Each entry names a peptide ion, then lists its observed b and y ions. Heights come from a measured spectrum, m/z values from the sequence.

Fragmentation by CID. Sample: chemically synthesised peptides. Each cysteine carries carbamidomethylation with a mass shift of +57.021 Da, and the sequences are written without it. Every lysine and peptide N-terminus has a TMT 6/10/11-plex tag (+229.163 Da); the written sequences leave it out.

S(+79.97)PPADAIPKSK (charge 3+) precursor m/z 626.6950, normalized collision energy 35
397.17 200 b1
459.31 240 y4^2
463.31 10 y2
515.85 20 y5^2
551.37 200 y6^2
644.41 10 y8^2
692.93 40 y9^2
741.46 999 y10^2
777.34 70 b5
848.38 20 b6
917.62 90 y4
961.46 30 b7

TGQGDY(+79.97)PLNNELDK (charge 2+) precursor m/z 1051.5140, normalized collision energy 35
331.22 50 b1
376.28 500 y1
388.24 50 b2
491.30 100 y2
516.30 160 b3
573.32 50 b4
586.33 10 y8^2
604.39 140 y3
688.35 999 b5
733.43 70 y4
847.47 140 y5
886.41 30 y13^2
931.38 300 b6
961.52 130 y6
1028.43 30 b7
1074.60 50 y7
1141.51 80 b8
1171.65 410 y8
1255.56 110 b9
1369.60 40 b10
1414.68 559 y9
1498.64 100 b11
1529.71 40 y10
1586.73 140 y11
1611.73 90 b12
1726.75 420 b13
1771.81 50 y13

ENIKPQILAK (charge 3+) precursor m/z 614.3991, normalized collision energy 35
359.21 106 b1
376.28 165 y1
447.31 270 y2
449.80 35 y6^2
472.30 999 b4^2
473.26 176 b2
520.83 47 b5^2
560.40 388 y3
584.86 376 b6^2
586.34 188 b3
628.43 235 y7^2
641.40 435 b7^2
673.48 165 y4
684.97 118 y8^2
697.94 388 b8^2
733.46 200 b9^2
741.99 364 y9^2
801.54 24 y5
898.59 576 y6
943.60 129 b4
1281.79 12 b7

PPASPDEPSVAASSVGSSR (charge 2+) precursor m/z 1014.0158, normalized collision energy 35
406.20 20 y4
495.31 110 b3
505.27 20 y5
552.79 10 y12^2
582.34 280 b4
592.30 20 y6
679.40 60 b5
750.37 50 y8
766.86 10 y16^2
794.42 999 b6
821.41 110 y9
850.91 10 y18^2
920.48 40 y10
923.47 480 b7
1104.56 589 y12
1107.55 50 b9
1206.62 80 b10
1233.61 919 y13
1277.66 70 b11
1348.69 120 b12
1435.73 30 b13
1445.69 330 y15
1522.76 20 b14
1532.72 80 y16
1603.76 40 y17
1621.83 30 b15
1678.85 10 b16
1700.81 160 y18
1852.91 30 b18

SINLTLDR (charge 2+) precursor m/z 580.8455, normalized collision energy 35
175.12 270 y1
290.15 40 y2
317.20 130 b1
403.23 40 y3
430.29 100 b2
504.28 60 y4
544.33 240 b3
617.36 60 y5
657.41 280 b4
731.40 140 y6
758.46 310 b5
844.49 120 y7
871.55 150 b6
986.57 999 b7